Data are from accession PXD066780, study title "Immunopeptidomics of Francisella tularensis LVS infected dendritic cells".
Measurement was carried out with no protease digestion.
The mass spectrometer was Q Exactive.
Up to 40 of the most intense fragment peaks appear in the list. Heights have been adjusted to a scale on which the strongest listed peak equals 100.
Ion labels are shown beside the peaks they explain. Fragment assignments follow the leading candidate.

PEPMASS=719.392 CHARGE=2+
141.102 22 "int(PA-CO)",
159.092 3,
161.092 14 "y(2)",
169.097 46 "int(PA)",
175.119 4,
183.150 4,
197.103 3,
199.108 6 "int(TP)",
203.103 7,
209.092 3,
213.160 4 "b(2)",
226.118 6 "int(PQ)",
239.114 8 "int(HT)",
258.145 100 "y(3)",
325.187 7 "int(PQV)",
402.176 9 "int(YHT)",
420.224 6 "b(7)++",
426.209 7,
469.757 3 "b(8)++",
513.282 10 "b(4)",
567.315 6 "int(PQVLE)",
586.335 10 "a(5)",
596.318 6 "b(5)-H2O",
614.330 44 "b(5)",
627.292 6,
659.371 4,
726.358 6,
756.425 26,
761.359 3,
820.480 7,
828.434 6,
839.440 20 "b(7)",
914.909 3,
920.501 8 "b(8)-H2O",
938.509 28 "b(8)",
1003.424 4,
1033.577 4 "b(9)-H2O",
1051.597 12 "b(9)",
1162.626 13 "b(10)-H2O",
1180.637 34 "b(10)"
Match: LVYHTPQVLEPAA (secure, 99%)
PTMs: none
Calculated monoisotopic mass: 1436.7664 Da
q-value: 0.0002
From protein: Fc receptor-like protein 1 (Fcrl1, Q8R4Y0)
Protein's organism: Mus musculus
Order not shown by the fragments: L1-V2, Y3-H4, P6-Q7